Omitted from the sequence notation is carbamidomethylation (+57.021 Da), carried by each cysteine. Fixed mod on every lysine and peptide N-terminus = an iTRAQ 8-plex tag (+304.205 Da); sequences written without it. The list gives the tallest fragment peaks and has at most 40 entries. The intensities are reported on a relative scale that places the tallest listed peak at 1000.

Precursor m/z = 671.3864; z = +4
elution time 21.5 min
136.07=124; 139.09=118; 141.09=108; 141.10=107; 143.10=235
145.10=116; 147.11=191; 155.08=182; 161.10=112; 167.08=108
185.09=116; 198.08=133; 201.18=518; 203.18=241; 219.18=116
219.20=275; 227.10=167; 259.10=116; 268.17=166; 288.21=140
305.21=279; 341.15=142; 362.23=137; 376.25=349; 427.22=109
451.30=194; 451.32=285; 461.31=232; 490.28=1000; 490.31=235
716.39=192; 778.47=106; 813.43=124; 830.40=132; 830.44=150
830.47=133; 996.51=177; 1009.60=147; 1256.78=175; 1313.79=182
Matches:
#1 ANPENPSIELGPEFKK (prob. 0.99)
Mods: only the fixed ones
Molecular formula: C100[13C]21H196N29[15N]3O35
Monoisotopic mass: 2681.5156 Da
Backbone bonds with an ion: 8 of 15
Order taken from the database: P3-E4, P6-I8, E9-L10, P12-K15
Fragment matches:
451.32 y1
1256.78 y5
1313.79 y6
778.47 y8++
376.25 b1
490.28 b2
716.39 b4
830.44 b5
996.51 b7-H2O
341.15 internal NPE
305.21 tag ion

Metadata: The biological source of the sample is Arachis hypogaea. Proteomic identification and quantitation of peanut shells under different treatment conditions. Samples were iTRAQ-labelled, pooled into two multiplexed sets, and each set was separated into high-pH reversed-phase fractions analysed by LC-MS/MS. Sample conditions: run type: fraction series; material: shell; extract: high-pH reversed-phase peptide fraction; itraq channels: mixed treatment conditions. The digesting enzyme was trypsin. Acquisition instrument: TripleTOF 5600.